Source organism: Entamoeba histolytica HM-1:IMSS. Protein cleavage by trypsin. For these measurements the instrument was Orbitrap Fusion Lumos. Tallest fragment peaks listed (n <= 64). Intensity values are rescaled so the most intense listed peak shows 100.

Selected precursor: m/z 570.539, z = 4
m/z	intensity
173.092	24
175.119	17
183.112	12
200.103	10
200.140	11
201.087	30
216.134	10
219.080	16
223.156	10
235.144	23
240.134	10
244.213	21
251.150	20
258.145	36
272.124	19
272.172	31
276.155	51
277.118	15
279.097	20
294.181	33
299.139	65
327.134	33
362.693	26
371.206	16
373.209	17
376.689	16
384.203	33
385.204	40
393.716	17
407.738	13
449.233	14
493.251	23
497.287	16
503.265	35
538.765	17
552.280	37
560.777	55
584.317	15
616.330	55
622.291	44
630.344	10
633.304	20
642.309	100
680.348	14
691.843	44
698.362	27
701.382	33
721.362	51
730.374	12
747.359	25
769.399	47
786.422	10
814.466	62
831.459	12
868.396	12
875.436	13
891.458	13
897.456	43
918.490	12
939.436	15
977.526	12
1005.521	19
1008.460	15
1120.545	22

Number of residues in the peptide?
20 residues in total.

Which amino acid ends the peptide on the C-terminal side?
Lysine, i.e. K.

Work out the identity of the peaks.
y2 276.155
y5 616.330
y7 831.459
y8 918.490
y9 1005.521
y9 2+ 503.265
y10 1120.545
y10 2+ 560.777
y11 2+ 642.309
y12 2+ 691.843
b3 384.203
b4 497.287
b5 584.317
b6 698.362
b7 769.399
b7 2+ 385.204
b8 897.456
b8 2+ 449.233
y2-H2O 258.145
y11-H2O 2+ 633.304
y13-NH3 2+ 747.359
b6-H2O 680.348
b7-NH3 2+ 376.689
int AQ 200.103
int SK 216.134
int HL-CO 223.156
int HL 251.150
int YD 279.097

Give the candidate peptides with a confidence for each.
FVHLSNAQVYDSSSKPKDEK
Assignment confidence: 99%
Competing matches: n/a
Probable co-eluting peptide: AEAM[Oxidation]VEFNGR (2+, m/z 570.26): y1 175.119, b2 201.087, b3 272.124, y4 493.251, y5 622.291, y6 721.362, y7 868.396, y8 939.436